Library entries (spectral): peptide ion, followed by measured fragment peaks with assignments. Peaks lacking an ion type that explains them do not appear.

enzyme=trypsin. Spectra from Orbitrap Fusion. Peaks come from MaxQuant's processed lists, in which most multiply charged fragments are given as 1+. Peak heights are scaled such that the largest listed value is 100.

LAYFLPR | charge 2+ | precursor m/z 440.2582
120.081	54	imm(F)
136.076	100	imm(Y)
157.134	53	a2
158.093	8	y1-NH3
175.119	34	y1
185.129	22	b2
255.145	25	y2-NH3
272.171	11	y2
385.256	28	y3
532.326	63	y4
695.387	86	y5
766.420	33	y6
Probability: 99%

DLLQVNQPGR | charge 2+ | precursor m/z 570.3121
101.071	8	imm(Q)
175.120	13	y1
200.139	5	internal QV-CO
201.124	92	a2
228.135	2	internal QV
229.119	84	b2
242.150	34	internal LQ
312.166	7	y3-NH3
324.192	4	b3-H2O
329.193	53	y3
341.218	4	internal LQV
342.205	22	b3
457.248	11	y4
470.261	6	b4
554.274	2	y5-NH3
653.335	3	y6-NH3
670.363	100	y6
781.398	13	y7-NH3
798.423	84	y7
911.504	30	y8
Probability: 99%

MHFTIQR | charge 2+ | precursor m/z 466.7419
101.071	6	imm(Q)
104.053	7	imm(M)
110.072	51	imm(H)
120.081	20	imm(F)
158.093	3	y1-NH3
175.119	31	y1
241.113	14	a2
249.123	5	internal FT
269.106	63	b2
285.135	9	internal HF
286.151	8	y2-NH3
416.175	8	b3
517.308	20	y4
664.377	100	y5
801.439	14	y6
Probability: 95%